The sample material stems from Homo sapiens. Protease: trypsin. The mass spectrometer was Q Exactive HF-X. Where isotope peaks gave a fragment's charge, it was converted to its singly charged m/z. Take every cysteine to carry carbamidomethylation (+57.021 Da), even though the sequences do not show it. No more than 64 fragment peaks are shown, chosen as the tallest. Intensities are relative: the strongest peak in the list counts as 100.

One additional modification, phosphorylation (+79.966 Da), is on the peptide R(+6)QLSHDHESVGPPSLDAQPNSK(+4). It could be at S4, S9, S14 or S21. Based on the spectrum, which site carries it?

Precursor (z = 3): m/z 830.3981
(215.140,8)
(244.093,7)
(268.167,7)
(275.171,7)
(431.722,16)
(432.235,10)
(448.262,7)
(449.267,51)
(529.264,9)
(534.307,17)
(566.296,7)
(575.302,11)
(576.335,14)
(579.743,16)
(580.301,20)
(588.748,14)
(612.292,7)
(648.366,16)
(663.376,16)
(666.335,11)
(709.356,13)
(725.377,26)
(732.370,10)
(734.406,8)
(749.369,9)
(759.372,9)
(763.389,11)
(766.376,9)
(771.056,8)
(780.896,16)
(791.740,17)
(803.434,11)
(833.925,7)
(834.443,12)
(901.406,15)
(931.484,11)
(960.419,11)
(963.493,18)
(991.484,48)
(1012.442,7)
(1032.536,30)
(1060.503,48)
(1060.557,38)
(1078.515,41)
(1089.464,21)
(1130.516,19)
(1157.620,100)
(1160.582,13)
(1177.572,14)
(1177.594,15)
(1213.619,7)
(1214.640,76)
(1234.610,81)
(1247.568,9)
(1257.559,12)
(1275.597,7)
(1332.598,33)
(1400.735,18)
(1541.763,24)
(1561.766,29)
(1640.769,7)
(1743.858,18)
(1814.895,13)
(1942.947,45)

site: S4 | peptide: R(+6)QLS(ph)HDHESVGPPSLDAQPNSK(+4). b7 at 960.419, b8 at 1089.464 and y14 at 1400.735 will fit S4 but will not fit S9. ion(s): y10 at 1060.557, y11 at 1157.620 and y12 at 1214.640 | fits: S4 | does not fit: S14. The ions y4 at 449.267, y11 at 1157.620 and y12 at 1214.640 fit S4 and not S21.

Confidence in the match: near certain
Fragment annotation:
  431.722 b7-H3PO4²⁺
  432.235 y4-NH3
  449.267 y4
  579.743 b9-H2O²⁺
  588.748 b9²⁺
  648.366 y6
  666.335 b12-H3PO4²⁺
  725.377 b6-H3PO4
  763.389 y7
  833.925 y16²⁺
  960.419 b7
  963.493 y9
  991.484 b8-H3PO4
  1012.442 b18-NH3²⁺
  1060.503 b19-H2O²⁺
  1060.557 y10
  1078.515 b9-H3PO4
  1089.464 b8
  1157.620 y11
  1177.572 b10-H3PO4
  1214.640 y12
  1234.610 b11-H3PO4
  1257.559 b10-H2O
  1332.598 b11
  1400.735 y14
  1743.858 b16-H3PO4
  1814.895 b17-H3PO4
  1942.947 b18-H3PO4